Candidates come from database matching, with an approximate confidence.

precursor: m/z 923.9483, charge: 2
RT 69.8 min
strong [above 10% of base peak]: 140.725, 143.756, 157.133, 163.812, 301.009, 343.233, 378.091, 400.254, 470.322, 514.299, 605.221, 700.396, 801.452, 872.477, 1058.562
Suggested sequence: AIDDM[Oxidation]NLWATSVNGPVK, strong
Molecular formula: C80H127N21O27S | Error: -6.0 ppm | Bond coverage: 7 of 16 | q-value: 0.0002 | Organism: Nitrospira moscoviensis | Order not fixed by the main ion series: A1-L7, S11-V12, P15-K17
Fragment matches: y3 343.233; y4 400.254; y5 514.299; y7 700.396; y8 801.452; y9 872.477; y10 1058.562; a2 157.133

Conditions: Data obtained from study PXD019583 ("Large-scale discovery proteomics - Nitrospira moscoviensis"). The sample material stems from Nitrospira moscoviensis. Conditions of this sample: run type: fraction series; strain: M-1; genome: NZ_CP011801.1; material: cells; medium: NOB mineral salts medium with nitrite; setting: membrane bioreactor, steady state; extract: soluble protein fraction, high pH reversed-phase fractionated; fraction: high pH fraction 5. Enzyme used for proteolysis: trypsin. MS instrument: Q Exactive.